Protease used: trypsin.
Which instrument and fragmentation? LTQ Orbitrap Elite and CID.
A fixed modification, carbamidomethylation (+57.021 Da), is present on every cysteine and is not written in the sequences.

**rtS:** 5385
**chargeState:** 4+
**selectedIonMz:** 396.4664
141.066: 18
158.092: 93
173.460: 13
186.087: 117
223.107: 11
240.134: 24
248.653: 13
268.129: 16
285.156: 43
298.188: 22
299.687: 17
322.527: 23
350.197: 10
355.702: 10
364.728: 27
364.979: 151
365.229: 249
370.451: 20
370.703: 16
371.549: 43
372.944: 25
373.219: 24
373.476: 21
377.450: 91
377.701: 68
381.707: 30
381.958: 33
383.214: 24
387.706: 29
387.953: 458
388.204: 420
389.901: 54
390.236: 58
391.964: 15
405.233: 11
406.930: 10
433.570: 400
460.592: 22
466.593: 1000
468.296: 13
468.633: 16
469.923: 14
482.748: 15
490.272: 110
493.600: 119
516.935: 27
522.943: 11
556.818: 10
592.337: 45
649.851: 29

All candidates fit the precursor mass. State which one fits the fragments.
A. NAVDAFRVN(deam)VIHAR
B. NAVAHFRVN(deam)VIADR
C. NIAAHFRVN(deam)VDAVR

Answer: A
The matched b and y ions number 15 for A, 6 for B and 1 for C.

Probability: 0.98
Ions assigned: 383.214 (y3+ +HAR) | 248.653 (y4++ +I) | 298.188 (y5++ +V) | 355.702 (y6++ +N(deam)) | 405.233 (y7++ +V) | 322.527 (y8+++ +R) | 556.818 (y9++ +F) | 371.549 (y9+++) | 592.337 (y10++ +A) | 649.851 (y11++ +D) | 433.570 (y11+++) | 466.593 (y12+++ +V) | 350.197 (y12++++) | 490.272 (y13+++ +A) | 186.087 (b2+ +NA) | 285.156 (b3+ +V) | 268.129 (b3-NH3+) | 158.092 (a2+) | 391.964 (parent-H2O++++)